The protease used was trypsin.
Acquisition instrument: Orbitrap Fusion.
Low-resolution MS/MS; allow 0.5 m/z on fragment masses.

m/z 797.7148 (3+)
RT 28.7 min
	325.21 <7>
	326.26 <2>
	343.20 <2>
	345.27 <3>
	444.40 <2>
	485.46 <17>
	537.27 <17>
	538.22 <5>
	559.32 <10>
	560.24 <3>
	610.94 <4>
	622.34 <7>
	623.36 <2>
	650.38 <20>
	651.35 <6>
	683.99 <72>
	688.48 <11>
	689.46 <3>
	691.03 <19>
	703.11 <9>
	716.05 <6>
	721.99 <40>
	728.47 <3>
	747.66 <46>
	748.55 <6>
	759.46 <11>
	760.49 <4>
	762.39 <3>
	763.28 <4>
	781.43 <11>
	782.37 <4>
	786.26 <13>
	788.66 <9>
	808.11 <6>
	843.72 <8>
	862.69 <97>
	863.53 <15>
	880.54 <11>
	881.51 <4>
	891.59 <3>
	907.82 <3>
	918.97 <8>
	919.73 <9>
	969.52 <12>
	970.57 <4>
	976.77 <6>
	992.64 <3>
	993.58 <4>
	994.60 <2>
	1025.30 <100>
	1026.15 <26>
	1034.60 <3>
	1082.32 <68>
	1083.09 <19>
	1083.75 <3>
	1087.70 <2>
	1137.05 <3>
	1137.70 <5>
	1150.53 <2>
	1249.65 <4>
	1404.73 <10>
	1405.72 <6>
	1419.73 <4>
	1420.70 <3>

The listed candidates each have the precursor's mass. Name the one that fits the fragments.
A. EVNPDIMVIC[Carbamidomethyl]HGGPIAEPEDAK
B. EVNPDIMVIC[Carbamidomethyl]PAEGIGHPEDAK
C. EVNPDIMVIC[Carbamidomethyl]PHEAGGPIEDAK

A fits best. Matched ions (b and y): 17 for A, 11 for B and 13 for C.

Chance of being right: 99%
Peak identities:
559.32	y5
688.48	y6 +E
759.46	y7 +A
969.52	y9 +PI
485.46	y9++
1083.75	y11 +GG
610.94	y12++ +H
691.03	y13++ +C[Carbamidomethyl]
747.66	y14++ +I
862.69	y16++ +MV
918.97	y17++ +I
976.77	y18++ +D
1025.30	y19++ +P
1082.32	y20++ +N
721.99	y20+++
343.20	b3 +EVN
1087.70	b20++
325.21	b3-H2O
537.27	b5-H2O
650.38	b6-H2O
781.43	b7-H2O
880.54	b8-H2O
993.58	b9-H2O
1404.73	b13-H2O
703.11	b13-H2O++
843.72	b16-H2O++
560.24	y5 13C
689.46	y6 13C
970.57	y9 13C
1405.72	b13-H2O 13C